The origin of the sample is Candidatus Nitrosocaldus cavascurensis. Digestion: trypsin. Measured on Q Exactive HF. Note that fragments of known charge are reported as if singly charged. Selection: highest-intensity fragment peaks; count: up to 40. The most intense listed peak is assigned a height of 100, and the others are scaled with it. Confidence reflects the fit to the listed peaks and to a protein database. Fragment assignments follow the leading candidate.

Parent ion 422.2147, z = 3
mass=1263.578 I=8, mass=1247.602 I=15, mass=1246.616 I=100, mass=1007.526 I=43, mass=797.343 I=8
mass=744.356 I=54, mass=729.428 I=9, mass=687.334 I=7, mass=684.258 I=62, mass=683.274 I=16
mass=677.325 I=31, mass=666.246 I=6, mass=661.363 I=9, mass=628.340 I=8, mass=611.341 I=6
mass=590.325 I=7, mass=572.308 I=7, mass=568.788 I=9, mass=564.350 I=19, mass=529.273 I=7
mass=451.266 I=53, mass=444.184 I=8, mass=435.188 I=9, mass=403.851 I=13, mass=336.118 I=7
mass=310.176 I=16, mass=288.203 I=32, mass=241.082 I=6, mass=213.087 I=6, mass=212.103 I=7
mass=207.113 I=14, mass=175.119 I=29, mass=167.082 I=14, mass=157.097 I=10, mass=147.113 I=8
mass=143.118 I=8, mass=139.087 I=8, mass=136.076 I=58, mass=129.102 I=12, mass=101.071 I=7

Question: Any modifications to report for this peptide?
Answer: No reportable modification.

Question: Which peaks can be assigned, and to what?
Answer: y1+ 175.119, y2+ 288.203, y3+ 451.266, y4+ 564.350, y8+ 1007.526, y9++ 568.788, y5-H2O+ 661.363, b2-NH3+ 241.082, b6-H2O+ 683.274, b6-NH3+ 684.258, b7-NH3+ 797.343, a1+ 101.071, int. GRDD 444.184, imm Y 136.076

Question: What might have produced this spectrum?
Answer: QEGRDDLYLR [very high]

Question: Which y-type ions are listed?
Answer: y1, y2, y3, y4, y8 and y9.

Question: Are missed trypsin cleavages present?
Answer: missed=1; after R4.